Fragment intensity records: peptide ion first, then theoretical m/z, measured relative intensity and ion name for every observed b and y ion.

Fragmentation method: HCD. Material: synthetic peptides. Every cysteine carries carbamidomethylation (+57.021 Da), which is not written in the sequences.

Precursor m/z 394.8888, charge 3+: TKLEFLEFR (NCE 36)
161.597 1% y2++,
175.119 52% y1,
230.150 15% b2,
236.642 1% b4++,
322.187 100% y2,
343.234 10% b3,
451.230 86% y3,
472.277 13% b4,
564.314 26% y4,
619.345 6% b5,
711.382 5% y5,
840.425 3% y6,
953.509 1% y7

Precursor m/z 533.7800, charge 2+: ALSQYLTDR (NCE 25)
175.119 9% y1,
185.128 94% b2,
252.642 1% y4++,
272.160 19% b3,
290.146 9% y2,
334.174 1% y5++,
391.194 38% y3,
398.203 10% y6++,
400.219 8% b4,
441.719 63% y7++,
498.261 13% y8++,
504.278 51% y4,
563.282 9% b5,
667.341 69% y5,
676.366 3% b6,
777.414 1% b7,
795.400 19% y6,
882.432 100% y7,
892.441 1% b8,
995.516 1% y8

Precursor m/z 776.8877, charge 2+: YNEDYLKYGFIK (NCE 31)
147.113 71% y1,
260.197 39% y2,
278.114 100% b2,
407.156 25% b3,
407.265 14% y3,
464.287 44% y4,
516.300 8% y8++,
522.183 35% b4,
573.813 16% y9++,
627.350 91% y5,
638.335 29% y10++,
685.246 15% b5,
695.356 66% y11++,
755.445 72% y6,
798.330 13% b6,
868.529 55% y7,
926.425 5% b7,
1031.592 53% y8,
1089.489 9% b8,
1146.619 59% y9,
1275.662 61% y10,
1293.579 18% b10,
1389.705 15% y11,
1406.663 6% b11